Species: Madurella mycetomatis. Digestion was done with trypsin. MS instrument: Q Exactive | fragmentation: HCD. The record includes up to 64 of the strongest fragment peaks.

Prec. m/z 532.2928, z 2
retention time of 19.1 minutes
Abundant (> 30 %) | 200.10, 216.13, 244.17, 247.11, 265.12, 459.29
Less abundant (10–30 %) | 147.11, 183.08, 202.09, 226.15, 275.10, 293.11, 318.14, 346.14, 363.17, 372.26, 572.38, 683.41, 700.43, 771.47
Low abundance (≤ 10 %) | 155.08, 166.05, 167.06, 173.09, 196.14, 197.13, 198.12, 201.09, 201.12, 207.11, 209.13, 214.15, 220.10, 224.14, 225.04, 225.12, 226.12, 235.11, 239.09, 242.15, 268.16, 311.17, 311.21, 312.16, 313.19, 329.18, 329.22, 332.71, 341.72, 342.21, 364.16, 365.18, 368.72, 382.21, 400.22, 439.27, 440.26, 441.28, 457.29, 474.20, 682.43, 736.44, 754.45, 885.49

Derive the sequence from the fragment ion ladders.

Since the precursor at m/z 532.2928 has charge 2+, its neutral mass is 1062.571 Da.

From the C-terminus, the y series, with water plus one proton (19.018) as its origin:
y1 147.11: +128.09 = K
y2 244.17: +97.06 = P
y3 372.26: +128.09 = K
y4 459.29: +87.03 = S
y5 572.38: +113.09 = L/I
y6 700.43: +128.05 = Q
y7 771.47: +71.04 = A
How far from the last y ion to MH+? 292.11 = possibly E + Y (order not shown)

From these steps alone: [gap 292.11]AQLSKPK. I and L are not distinguished.

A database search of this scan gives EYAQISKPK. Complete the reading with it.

EY weighs 292.106, for the gap of 292.11.
Total: 1062.571 Da calculated, 1062.571 Da from the precursor.

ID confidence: 0.99
Peaks accounted for: y1 (147.11); y2 (244.17); y3 (372.26); y4 (459.29); y5 (572.38); y6 (700.43); y7 (771.47); b2 (293.11); y2-H2O (226.15); y4-H2O (441.28); y6-H2O (682.43); y6-NH3 (683.41); y6-H2O++ (341.72); y6-NH3++ (342.21); y7-NH3 (754.45); b2-H2O (275.10); b3-H2O (346.14); b4-H2O (474.20); a2 (265.12); internal SK-H2O (198.12); internal AQ (200.10); internal IS (201.12); internal YA-CO (207.11); internal QI-CO (214.15); internal SK (216.13); internal YA (235.11); internal QI (242.15); internal QIS-H2O (311.17); internal ISK-H2O (311.21); internal AQI (313.19); internal QIS (329.18); internal ISK (329.22); internal YAQ (363.17); internal AQIS (400.22)